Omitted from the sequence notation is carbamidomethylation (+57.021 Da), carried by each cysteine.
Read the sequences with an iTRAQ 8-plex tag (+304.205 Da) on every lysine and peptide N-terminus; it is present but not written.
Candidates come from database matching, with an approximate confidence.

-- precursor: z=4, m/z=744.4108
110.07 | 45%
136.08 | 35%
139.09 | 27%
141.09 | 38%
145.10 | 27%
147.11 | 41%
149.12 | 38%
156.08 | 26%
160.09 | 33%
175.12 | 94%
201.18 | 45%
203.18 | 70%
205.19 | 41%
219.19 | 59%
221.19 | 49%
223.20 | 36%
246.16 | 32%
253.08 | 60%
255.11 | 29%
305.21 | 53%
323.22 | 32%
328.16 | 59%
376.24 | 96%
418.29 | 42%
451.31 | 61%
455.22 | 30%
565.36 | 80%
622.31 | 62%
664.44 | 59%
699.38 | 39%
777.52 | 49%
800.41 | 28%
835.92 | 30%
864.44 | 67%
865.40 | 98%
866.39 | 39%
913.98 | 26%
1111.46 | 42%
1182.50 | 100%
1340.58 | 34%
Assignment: AIQTPCHTIASN(deam)AGVNASVIVNK [strong, 85%]
Mods: deamidation on N12
Molecular formula: C114[13C]14H216N36[15N]2O40S
Theoretical neutral mass: 2973.6167 Da
Precursor error: -0.9 ppm
Matched intensity: 30%
Cleavages seen: 10 of 22
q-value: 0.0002
Stretches of unproven order: I2-A10, S11-N12, N16-V19
Interpreted peaks:
  110.07 imm(H)
  376.24 b(1)
  451.31 y(1)
  565.36 y(2)
  664.44 y(3)
  699.38 b(10)(2+)
  777.52 y(4)
  800.41 b(12)(2+)
  835.92 b(13)(2+)
  864.44 b(14)(2+)
  913.98 b(15)(2+)

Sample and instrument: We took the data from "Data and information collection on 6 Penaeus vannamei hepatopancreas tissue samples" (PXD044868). Sample origin: Penaeus vannamei. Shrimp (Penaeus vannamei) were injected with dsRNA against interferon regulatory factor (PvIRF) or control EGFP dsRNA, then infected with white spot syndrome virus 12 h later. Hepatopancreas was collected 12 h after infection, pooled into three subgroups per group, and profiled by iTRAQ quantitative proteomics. Sample details: material: hepatopancreas; treatment: white spot syndrome virus infection; time: 12 h post infection. Enzymatic digestion was performed using trypsin. MS used: Q Exactive HF.